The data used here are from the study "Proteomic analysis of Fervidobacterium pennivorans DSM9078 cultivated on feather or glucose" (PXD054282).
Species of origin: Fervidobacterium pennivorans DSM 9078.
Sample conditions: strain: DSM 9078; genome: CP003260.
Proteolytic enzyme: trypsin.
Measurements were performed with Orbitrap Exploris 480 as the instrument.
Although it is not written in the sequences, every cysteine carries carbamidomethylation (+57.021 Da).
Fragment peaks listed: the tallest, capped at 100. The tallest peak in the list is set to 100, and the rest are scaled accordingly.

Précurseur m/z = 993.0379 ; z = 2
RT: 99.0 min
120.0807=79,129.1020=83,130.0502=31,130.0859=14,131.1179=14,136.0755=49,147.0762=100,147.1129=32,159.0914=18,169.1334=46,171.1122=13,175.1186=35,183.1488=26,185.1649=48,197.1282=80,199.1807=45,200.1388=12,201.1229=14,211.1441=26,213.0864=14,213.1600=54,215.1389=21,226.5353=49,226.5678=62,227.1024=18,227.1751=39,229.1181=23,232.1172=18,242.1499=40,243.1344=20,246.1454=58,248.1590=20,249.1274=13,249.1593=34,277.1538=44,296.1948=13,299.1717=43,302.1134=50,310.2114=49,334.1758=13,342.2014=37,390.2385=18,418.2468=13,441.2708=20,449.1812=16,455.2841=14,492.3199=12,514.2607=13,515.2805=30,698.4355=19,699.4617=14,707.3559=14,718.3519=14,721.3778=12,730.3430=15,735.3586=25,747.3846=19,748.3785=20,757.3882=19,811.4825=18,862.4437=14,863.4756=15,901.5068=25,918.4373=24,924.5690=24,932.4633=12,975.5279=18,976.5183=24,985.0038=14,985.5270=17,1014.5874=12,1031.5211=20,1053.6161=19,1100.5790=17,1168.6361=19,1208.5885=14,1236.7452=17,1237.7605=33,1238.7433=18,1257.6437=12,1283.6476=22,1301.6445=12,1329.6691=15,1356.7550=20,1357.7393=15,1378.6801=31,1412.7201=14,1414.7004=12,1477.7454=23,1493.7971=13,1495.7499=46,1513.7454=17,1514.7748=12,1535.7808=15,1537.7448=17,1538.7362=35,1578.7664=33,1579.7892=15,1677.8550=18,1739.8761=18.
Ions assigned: 147.0762 -> y1, 246.1454 -> y2, 213.1600 -> b2, 185.1649 -> a2, 1495.7499 -> b13-H2O, 342.2014 -> b3, 130.0502 -> y1-NH3, 924.5690 -> b8, 229.1181 -> y2-NH3, 1283.6476 -> b11, 441.2708 -> b4, 748.3785 -> b13-H2O++, 1053.6161 -> b9, 1168.6361 -> b10, 757.3882 -> b13++, 811.4825 -> b7, 1513.7454 -> b13, 455.2841 -> y4-NH3, 1412.7201 -> b12, 707.3559 -> y12-H2O++, 1414.7004 -> y12-NH3, 932.4633 -> y8
ID: IVEVLKELEDDETLIVQ - 99%
Mods: none | Monoisotopic mass: 1984.0616 Da | Matched intensity: 25% | Bonds covered: 12 of 16 | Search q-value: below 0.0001 | Protein match: Urocanate hydratase (hutU, H9UEG2) | Protein positions: 61-77 | Protein's organism: Fervidobacterium pennivorans | Neutral mass: 1984.061 Da | Cleavage: one end was not made by the enzyme | Stretches of unproven order: I1-V2, L5-E7